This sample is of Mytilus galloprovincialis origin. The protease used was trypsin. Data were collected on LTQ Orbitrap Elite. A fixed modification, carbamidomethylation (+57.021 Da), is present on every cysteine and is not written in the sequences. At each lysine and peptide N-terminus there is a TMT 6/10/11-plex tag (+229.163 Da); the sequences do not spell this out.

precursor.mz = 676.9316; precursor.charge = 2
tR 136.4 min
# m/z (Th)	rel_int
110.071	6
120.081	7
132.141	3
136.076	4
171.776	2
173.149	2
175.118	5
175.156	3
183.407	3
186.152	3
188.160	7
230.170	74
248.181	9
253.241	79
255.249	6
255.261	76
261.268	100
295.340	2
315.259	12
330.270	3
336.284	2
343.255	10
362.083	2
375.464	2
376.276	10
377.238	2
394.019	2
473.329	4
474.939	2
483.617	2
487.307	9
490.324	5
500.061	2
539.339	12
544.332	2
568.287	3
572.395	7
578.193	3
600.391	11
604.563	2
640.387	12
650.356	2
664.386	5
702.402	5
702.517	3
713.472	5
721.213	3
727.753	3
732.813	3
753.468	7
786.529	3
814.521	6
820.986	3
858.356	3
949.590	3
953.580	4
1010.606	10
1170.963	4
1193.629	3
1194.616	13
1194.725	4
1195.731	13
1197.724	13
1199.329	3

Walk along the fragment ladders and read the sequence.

The precursor ion (m/z 676.9316, charge 2+) has a neutral mass of 1351.849 Da.

From the C-terminus, the y series, with water plus one proton (19.018) as its origin:
y1 376.276: +357.258 = K(+229.16)
y2 539.339: +163.063 = Y
y3 640.387: +101.048 = T
y4 753.468: +113.081 = L/I
y6 953.580: +200.112 = a gap that may be L/I + S, or T + V (this step gives no order)
y7 1010.606: +57.026 = G
From the last y ion to the whole peptide (MH+): 342.25 = L/I with the terminal +229.16

b series, read from the N-terminus, beginning at a proton (1.007):
b1 343.255: +342.248 = L/I with the terminal +229.16
b3 487.307: +144.052 = a gap that may be G + S (this step gives no order)
b4 600.391: +113.084 = L/I
b5 713.472: +113.081 = L/I
b6 814.521: +101.049 = T
Last b ion to MH+ minus water: 520.32 = a gap that may be K(+229.16) + Y (this step gives no order)

Joining the ladders at b 487.307 and y 953.580: 87.02 = S

The peptide IGSIITYK is the match, with a theoretical mass of 1351.848 Da. The ladders do not distinguish L from I.

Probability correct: 99%
Assigned peaks:
136.08: Y immonium
230.17: whole tag
315.26: a1
343.26: b1
376.28: y1
377.24: y4 2+
487.31: b3
539.34: y2
572.40: a4
600.39: b4
640.39: y3
713.47: b5
753.47: y4
786.53: a6
814.52: b6
953.58: y6
1010.61: y7